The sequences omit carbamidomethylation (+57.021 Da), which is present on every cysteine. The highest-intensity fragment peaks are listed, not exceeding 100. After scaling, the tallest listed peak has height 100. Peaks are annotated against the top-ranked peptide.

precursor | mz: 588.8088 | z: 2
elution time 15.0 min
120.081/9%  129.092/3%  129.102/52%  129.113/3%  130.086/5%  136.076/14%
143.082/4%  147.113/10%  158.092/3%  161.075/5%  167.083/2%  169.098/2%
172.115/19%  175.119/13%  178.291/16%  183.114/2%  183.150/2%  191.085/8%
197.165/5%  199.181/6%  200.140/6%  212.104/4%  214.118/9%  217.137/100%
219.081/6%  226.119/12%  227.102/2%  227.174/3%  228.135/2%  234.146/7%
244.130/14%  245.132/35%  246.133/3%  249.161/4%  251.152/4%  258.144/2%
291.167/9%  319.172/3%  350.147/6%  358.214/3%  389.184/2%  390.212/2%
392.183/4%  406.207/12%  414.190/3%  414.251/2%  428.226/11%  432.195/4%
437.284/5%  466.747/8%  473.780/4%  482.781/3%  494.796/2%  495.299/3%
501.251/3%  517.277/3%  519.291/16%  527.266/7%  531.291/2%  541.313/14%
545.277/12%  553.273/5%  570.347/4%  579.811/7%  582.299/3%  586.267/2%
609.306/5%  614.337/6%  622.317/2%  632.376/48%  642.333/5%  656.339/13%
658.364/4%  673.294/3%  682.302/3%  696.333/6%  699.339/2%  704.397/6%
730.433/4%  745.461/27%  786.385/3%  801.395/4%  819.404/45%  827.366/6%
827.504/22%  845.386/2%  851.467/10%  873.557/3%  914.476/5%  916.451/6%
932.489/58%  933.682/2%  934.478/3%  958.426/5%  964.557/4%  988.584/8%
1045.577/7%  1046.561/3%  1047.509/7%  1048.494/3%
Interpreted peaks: y1 +K = 147.113 | y2 +S = 234.146 | y3 +G = 291.167 | y4 +H = 428.226 | y5 +L = 541.313 | y6 +D = 656.339 | y7 +Y = 819.404 | y8 +I = 932.489 | y8++ = 466.747 | y9 +I = 1045.577 | b2 +MI = 245.132 | b3 +I = 358.214 | y1-H2O = 129.102 | y1-NH3 = 130.086 | y7-H2O = 801.395 | y8-H2O = 914.476 | a2 = 217.137 | internal IYD = 392.183 | immonium Y = 136.076
Ranked matches: {"MIIYDLHGSK": "99%"}
Formula: C53H85N13O15S; Calculated monoisotopic mass: 1175.6009 Da; Precursor error: +1.8 ppm; Cleavages seen: 9 of 9; From protein: Beta/gamma crystallin domain-containing protein 3 (Crybg3, Q80W49); Position in protein: 330-339; Organism: Mus musculus; Observed mass: 1175.603 Da; Order not fixed by the main ion series: none
Likely interfering peptide: GMDKILLSSGR (2+, m/z 588.82): y1 = 175.119 | y3 = 319.172 | y4 = 406.207 | b4 = 432.195 | y5 = 519.291 | b5 = 545.277 | y6 = 632.376 | b6 = 658.364 | y7 = 745.461 | y8 = 873.557 | y9 = 988.584

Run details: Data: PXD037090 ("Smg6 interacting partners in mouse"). This one is from Mus musculus. Recorded for this sample: material: chromatoid body from testis; genotype: Smg6 germ-cell conditional knockout (Ngn3-Cre); extract: DDX4 immunoprecipitation (chromatoid body isolation). Cleaved with trypsin. MS2 spectra: HCD, acquired on LTQ Orbitrap Elite.